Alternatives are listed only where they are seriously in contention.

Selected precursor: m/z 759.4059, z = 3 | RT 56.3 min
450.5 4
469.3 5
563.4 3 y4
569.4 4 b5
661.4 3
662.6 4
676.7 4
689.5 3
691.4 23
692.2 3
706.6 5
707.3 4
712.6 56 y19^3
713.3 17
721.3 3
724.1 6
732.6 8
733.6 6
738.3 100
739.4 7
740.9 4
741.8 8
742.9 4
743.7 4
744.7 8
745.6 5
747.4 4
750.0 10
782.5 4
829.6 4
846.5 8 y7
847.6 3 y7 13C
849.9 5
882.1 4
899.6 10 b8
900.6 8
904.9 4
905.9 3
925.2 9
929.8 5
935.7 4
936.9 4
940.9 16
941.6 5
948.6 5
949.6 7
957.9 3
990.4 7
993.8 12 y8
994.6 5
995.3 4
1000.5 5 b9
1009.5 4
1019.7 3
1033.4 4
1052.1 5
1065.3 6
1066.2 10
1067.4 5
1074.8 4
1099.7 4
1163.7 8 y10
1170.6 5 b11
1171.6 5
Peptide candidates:
1) (+26.02)-DRAEASNETIGLFGLLRM(+15.99)LK, fair
Precursor neutral mass: 2275.196 Da

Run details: Biological source: Bacillus subtilis subsp. subtilis str. 168. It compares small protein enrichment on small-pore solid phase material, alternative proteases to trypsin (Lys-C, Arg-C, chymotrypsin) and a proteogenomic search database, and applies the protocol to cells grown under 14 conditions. Conditions of this sample: strain: 168 trp+; material: cells (intracellular proteins); extract: Lys-C digest; method: LTQ Orbitrap Elite, CID. The digestion used trypsin. The spectra were recorded with CID fragmentation. The fragment scans are low resolution (about ±0.5 m/z).